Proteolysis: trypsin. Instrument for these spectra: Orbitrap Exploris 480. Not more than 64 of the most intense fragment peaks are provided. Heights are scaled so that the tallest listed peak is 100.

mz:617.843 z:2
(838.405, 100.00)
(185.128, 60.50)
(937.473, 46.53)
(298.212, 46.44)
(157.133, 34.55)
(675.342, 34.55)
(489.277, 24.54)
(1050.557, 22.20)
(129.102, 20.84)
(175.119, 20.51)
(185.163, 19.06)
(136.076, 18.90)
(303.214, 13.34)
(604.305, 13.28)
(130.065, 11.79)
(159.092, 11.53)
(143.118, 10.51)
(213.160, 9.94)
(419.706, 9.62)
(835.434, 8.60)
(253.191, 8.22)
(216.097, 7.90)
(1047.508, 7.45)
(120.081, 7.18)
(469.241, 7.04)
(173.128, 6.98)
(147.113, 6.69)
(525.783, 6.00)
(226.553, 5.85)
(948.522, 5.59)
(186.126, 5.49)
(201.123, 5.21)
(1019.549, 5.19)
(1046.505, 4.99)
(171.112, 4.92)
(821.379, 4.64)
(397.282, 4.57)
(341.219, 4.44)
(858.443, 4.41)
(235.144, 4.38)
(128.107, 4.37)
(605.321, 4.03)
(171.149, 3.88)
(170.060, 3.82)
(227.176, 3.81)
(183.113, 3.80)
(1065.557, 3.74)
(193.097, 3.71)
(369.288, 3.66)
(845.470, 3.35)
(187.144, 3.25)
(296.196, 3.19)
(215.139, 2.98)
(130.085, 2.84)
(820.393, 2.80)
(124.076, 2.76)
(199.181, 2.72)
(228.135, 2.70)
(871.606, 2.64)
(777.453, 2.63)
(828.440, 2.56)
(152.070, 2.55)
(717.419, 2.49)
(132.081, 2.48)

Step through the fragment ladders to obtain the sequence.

The 2+ precursor ion, m/z 617.843, has neutral mass 1233.671 Da.

The y series is read from the C-terminus and starts from water plus a proton (19.018):
y1 175.119: +156.101 = R
y2 303.214: +128.095 = K
y? 489.277: +186.063 = a gap consistent with W, or A + D, or E + G
y? 604.305: +115.028 = D
y? 675.342: +71.037 = A
y? 838.405: +163.063 = Y
y? 937.473: +99.068 = V
y? 1050.557: +113.084 = L/I
Spacing between the final y ion and MH+: 184.12 = a gap consistent with A + L/I

b ladder as read from the N-terminus, with a proton (1.007) as the base:
b2 185.128: +184.121 = a gap consistent with A + L/I
b3 298.212: +113.084 = L/I
b4 397.282: +99.070 = V

These singly charged ions give only part of the sequence: [184.121]LVYAD[186.063]KR. Mass does not tell L from I, so L stands for either.

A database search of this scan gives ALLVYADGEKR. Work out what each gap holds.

- AL: calculated 184.121, observed 184.121
- GE: calculated 186.064, observed 186.063
Its calculated mass is 1233.672 Da, and the precursor gives 1233.671.

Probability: 99%
Annotated peaks: 136.076 [immonium Y], 157.133 [a2], 175.119 [y1], 185.128 [b2], 185.163 [LV-28 internal], 199.181 [LL-28 internal], 213.160 [LV internal], 227.176 [LL internal], 298.212 [b3], 303.214 [y2], 369.288 [a4], 397.282 [b4], 419.706 [y7(2+)], 469.241 [y8(2+)], 489.277 [y4], 525.783 [y9(2+)], 604.305 [y5], 675.342 [y6], 820.393 [y7-18], 821.379 [y7-17], 838.405 [y7], 937.473 [y8], 1050.557 [y9]